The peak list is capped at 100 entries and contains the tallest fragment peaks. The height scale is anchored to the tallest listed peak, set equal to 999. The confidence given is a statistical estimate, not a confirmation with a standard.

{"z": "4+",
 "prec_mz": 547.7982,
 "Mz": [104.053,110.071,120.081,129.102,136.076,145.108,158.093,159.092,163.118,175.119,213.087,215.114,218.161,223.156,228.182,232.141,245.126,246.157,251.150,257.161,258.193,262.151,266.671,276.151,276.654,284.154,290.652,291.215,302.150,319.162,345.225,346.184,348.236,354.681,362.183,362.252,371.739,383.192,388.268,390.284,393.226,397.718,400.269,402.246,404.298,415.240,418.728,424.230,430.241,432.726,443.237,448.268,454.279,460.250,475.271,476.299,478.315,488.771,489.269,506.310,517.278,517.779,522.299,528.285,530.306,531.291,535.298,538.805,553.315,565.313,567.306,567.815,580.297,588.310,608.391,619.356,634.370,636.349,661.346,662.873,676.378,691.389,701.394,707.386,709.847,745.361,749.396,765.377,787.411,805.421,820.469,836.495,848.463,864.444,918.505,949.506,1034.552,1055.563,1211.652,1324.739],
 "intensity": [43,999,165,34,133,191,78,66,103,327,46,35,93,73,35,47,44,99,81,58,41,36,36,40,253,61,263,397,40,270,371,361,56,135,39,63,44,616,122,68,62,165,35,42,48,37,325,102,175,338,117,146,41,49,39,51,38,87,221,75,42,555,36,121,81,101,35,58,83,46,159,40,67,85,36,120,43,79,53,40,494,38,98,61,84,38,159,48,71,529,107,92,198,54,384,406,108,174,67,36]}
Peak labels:
- 175.12: y1
- 262.15: y2
- 522.30: y4
- 619.36: y5
- 676.38: y6
- 805.42: y7
- 918.51: y8
- 1055.56: y9
- 528.29: y9++
- 1211.65: y11
- 1324.74: y12
- 662.87: y12++
- 475.27: y13+++
- 232.14: b1
- 346.18: b3
- 443.24: b4
- 580.30: b5
- 290.65: b5++
- 319.16: b6++
- 354.68: b7++
- 765.38: b8
- 383.19: b8++
- 864.44: b9
- 432.73: b9++
- 489.27: b10++
- 1034.55: b11
- 517.78: b11++
- 424.23: b13+++
- 158.09: y1-NH3
- 245.13: y2-NH3
- 787.41: y7-H2O
- 415.24: a4
- 223.16: internal-HL-CO
- 251.15: internal-HL
- 302.15: internal-GPF
- 110.07: imm. H
- 120.08: imm. F
- 145.11: tag ion
Proposed peptides: {"(itraq4)-SGGPHGAGVLGVHLEGPFISR": "99%"}
PTMs: an iTRAQ 4-plex tag on the N-terminus; Molecular formula: C95[13C]3H154N29[15N]O27; Monoisotopic mass: 2187.1671 Da; Precursor mass error: -1.5 ppm; Intensity explained: 56%; Bond coverage: 18 of 20; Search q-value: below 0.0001; Protein: N-acetylglucosamine-6-phosphate deacetylase (Amdhd2, Q8JZV7); Location: 129-149; Taxon: Mus musculus; Residues the ladder does not order: F18-I19

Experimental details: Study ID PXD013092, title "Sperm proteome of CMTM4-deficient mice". Biological source: Mus musculus. Protein cleavage by trypsin. The measurements were made on Q Exactive.